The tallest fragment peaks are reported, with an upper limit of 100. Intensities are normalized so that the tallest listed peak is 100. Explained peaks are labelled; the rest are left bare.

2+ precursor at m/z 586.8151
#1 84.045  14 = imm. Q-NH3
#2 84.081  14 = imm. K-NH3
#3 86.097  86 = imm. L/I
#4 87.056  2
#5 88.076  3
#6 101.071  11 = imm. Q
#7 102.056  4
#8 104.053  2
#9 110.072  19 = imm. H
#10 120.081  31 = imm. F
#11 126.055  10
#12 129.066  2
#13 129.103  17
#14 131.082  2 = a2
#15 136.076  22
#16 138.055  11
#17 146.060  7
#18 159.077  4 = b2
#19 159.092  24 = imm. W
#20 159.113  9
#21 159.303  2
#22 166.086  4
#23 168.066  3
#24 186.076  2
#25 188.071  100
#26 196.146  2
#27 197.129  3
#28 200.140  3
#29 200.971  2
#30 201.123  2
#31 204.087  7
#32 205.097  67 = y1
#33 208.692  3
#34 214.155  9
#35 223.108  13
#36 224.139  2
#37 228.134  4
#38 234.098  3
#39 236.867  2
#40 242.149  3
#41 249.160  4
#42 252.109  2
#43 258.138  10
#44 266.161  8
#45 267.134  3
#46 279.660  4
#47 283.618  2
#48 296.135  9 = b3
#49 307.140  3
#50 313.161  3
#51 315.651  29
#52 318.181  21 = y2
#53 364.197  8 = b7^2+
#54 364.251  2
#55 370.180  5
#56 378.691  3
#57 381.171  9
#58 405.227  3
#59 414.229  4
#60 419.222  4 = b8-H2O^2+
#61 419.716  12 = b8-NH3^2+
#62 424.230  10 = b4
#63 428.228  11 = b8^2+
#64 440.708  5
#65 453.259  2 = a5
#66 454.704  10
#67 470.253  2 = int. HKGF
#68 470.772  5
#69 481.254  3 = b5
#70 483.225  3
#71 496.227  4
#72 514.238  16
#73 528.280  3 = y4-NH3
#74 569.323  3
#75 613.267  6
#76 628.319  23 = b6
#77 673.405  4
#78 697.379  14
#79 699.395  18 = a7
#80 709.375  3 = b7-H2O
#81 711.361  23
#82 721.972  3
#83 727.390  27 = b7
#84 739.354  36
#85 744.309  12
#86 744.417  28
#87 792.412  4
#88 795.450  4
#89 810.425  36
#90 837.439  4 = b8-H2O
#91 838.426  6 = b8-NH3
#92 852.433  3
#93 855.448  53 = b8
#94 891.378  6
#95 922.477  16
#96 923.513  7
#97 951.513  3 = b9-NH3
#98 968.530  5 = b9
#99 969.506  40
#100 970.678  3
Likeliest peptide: GTHKGFVQIW
Estimated confidence: almost certain, 99%
Other candidates: none in contention
Elemental formula: C56H81N15O13
Calculated monoisotopic mass: 1171.6138 Da
Error: +1.6 ppm
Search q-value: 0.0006
Protein's organism: Homo sapiens
Residues the ladder does not order: G1-T2

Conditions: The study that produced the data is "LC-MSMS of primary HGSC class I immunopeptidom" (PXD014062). organism=Homo sapiens. Experimental condition: material: ovarian tumor tissue; clinical group: high-grade serous ovarian carcinoma; extract: MHC class I immunoprecipitated peptides (W6/32). Data were acquired on peptides that had not been treated with a protease. MS instrument: Q Exactive HF.